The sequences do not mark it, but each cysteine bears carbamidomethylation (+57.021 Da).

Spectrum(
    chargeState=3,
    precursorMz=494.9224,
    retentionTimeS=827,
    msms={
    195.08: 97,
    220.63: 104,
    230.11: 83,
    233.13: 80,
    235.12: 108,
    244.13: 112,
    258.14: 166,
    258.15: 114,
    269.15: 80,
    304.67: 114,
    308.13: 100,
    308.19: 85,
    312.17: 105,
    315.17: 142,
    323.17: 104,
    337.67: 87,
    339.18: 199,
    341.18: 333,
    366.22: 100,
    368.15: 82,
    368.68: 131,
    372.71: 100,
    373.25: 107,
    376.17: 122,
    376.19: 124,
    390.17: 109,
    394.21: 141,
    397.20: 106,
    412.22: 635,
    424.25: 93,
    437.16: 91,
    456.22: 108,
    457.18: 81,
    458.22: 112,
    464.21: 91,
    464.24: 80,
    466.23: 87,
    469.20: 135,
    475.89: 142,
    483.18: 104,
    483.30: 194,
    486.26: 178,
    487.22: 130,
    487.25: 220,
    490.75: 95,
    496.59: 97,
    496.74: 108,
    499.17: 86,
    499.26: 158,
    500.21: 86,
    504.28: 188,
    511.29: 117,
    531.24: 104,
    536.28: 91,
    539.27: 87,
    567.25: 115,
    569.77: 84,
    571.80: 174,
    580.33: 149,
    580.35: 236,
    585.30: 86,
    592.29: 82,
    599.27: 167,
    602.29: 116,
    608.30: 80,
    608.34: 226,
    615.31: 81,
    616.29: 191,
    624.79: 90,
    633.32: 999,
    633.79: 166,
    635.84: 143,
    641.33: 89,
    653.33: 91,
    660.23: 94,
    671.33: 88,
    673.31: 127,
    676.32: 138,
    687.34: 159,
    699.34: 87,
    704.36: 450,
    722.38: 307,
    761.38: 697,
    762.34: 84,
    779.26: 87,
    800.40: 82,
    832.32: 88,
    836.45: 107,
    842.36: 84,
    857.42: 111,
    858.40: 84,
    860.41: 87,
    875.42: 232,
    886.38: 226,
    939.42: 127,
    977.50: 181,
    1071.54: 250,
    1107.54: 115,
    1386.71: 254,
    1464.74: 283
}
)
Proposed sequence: PDKAPVNGAEQTQK
Conf.: 0.99
Alternative assignments: nothing close
PTMs: none; Formula: C62H103N19O23; Explained intensity: 46%; Cleavages seen: 9 of 13; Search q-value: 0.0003; Source protein: Tight junction protein 1 (Tjp1, P39447); Organism: Mus musculus; Neutral mass: 1481.745 Da; Peptide ends: one end was not made by the enzyme; Order taken from the database: P1-D2, P5-V6, T12-K14
Explained peaks:
| m/z | ion |
|---|---|
| 633.32 | y5 |
| 761.38 | y7 |
| 412.22 | b4 |
| 704.36 | y6 |
| 341.18 | b3 |
| 722.38 | b7 |
| 1071.54 | y10 |
| 580.35 | a6 |
| 875.42 | y8 |
| 608.34 | b6 |
| 487.25 | y4-NH3 |
| 616.29 | y5-NH3 |
| 504.28 | y4 |
| 486.26 | y4-H2O |
| 571.80 | y11++ |
| 635.84 | y12++ |
| 315.17 | internal-DKA |
| 394.21 | b4-H2O |
| 487.22 | internal-EQTQ |
| 1107.54 | b11 |
| 258.15 | y2-NH3 |
| 304.67 | b6++ |
| 244.13 | y4-NH3++ |
| 857.42 | y8-H2O |
| 323.17 | b3-H2O |
| 195.08 | b2-H2O |
| 858.40 | y8-NH3 |
| 230.11 | internal-QT |
| 615.31 | y5-H2O |

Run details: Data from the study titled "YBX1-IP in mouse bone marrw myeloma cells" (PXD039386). Organism of origin: Mus musculus. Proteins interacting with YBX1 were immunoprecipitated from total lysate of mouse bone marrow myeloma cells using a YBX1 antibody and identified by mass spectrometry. Experimental condition: material: bone marrow myeloma cells; treatment: immunoprecipitation with anti-YBX1 antibody; extract: YBX1 immunoprecipitate, in-gel trypsin digest. Enzyme used for proteolysis: trypsin. Note that the data were acquired on Q Exactive HF with CID fragmentation.